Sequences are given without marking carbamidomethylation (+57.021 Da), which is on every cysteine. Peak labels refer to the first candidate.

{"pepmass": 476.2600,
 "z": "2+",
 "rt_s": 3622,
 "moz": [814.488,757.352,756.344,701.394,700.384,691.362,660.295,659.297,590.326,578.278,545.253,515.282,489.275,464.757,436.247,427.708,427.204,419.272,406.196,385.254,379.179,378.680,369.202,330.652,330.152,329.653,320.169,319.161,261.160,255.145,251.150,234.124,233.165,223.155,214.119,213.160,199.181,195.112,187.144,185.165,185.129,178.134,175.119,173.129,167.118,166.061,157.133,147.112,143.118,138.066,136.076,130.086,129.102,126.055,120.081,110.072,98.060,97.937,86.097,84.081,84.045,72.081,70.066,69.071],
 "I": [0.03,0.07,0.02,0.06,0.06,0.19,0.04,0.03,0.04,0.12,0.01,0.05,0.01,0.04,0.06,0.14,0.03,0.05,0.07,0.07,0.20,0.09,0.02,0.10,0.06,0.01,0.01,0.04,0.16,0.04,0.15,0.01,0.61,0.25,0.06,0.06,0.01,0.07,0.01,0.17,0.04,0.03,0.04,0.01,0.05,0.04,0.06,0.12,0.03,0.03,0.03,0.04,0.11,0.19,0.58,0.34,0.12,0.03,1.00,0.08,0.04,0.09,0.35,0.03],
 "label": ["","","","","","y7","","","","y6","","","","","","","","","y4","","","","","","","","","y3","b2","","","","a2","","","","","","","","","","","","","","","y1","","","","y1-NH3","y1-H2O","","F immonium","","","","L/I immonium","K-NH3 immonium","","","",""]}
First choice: FILTASGDK (prob. 98%)
Mods: none
Precursor mass error: -1.9 ppm
Explained intensity: 46%
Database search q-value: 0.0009
Source protein: Actin-interacting protein 1 (NEMVEDRAFT_v1g164461, A7RZB4)

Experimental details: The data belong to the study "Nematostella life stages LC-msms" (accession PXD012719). In terms of species, the sample is from Nematostella vectensis. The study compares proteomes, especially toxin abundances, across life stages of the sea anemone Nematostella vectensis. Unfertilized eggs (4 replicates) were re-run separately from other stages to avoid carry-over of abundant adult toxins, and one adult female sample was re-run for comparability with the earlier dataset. The protease here was trypsin. How were the spectra acquired? On Q Exactive, using HCD.